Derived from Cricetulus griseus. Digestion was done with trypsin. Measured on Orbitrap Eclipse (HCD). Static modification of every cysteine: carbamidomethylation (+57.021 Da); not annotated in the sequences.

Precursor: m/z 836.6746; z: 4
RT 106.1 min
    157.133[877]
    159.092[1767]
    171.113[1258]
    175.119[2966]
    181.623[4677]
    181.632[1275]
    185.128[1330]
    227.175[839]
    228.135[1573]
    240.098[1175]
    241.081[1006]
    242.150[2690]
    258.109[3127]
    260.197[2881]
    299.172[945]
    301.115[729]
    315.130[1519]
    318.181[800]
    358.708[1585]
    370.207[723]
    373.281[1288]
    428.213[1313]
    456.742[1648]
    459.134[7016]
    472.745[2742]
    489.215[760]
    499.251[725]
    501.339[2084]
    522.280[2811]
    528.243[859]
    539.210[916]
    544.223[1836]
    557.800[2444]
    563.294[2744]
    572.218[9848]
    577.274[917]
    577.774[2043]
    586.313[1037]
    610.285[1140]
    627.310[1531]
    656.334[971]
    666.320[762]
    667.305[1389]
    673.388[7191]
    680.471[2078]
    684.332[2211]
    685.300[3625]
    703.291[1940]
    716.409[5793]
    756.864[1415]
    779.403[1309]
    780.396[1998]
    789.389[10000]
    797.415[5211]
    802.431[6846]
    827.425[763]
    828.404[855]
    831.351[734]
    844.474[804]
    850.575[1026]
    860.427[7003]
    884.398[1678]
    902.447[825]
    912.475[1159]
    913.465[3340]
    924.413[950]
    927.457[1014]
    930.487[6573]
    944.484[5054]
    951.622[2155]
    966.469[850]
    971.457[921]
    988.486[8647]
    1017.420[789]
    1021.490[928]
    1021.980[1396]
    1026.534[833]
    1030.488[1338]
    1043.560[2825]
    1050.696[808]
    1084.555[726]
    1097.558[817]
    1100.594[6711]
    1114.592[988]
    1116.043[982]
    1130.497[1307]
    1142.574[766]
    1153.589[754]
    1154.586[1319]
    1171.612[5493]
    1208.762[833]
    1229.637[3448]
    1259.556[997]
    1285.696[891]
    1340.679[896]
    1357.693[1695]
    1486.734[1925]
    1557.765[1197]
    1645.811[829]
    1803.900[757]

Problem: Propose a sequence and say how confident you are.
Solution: LAGGNDVGIFVAGIQEGTSAEQEGLQEGDQILK
Assignment confidence: very strong, 99%

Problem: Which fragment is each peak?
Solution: {"260.20": "y2+", "373.28": "y3+", "501.34": "y4+", "673.39": "y6+", "802.43": "y7+", "930.49": "y8+", "1100.59": "y10+", "1229.64": "y11+", "1357.69": "y12+", "1486.73": "y13+", "1557.77": "y14+", "966.47": "y18++", "1030.49": "y19++", "185.13": "b2+", "242.15": "b3+", "299.17": "b4+", "528.24": "b6+", "627.31": "b7+", "684.33": "b8+", "797.42": "b9+", "944.48": "b10+", "1043.56": "b11+", "1114.59": "b12+", "1171.61": "b13+", "912.48": "y8-H2O+", "913.47": "y8-NH3+", "456.74": "y8-H2O++", "1340.68": "y12-NH3+", "1021.49": "y19-H2O++", "1021.98": "y19-NH3++", "610.29": "b7-NH3+", "666.32": "b8-H2O+", "667.31": "b8-NH3+", "780.40": "b9-NH3+", "927.46": "b10-NH3+", "1026.53": "b11-NH3+", "1097.56": "b12-NH3+", "1154.59": "b13-NH3+", "157.13": "a2+", "656.33": "a8+", "171.11": "int(GI)", "227.18": "int(IL)", "228.14": "int(VAG)", "240.10": "int(QE-H2O)", "258.11": "int(QE)", "301.12": "int(GDQ)", "315.13": "int(QEG)", "318.18": "int(GIF)", "370.21": "int(AGIQ)", "428.21": "int(GIQE)"}
Likely also present: FMDASAVTGIPLPLIK/2 at m/z 836.97, with y6+ 680.47, y8+ 850.58, y9+ 951.62, y10+ 1050.70, y12+ 1208.76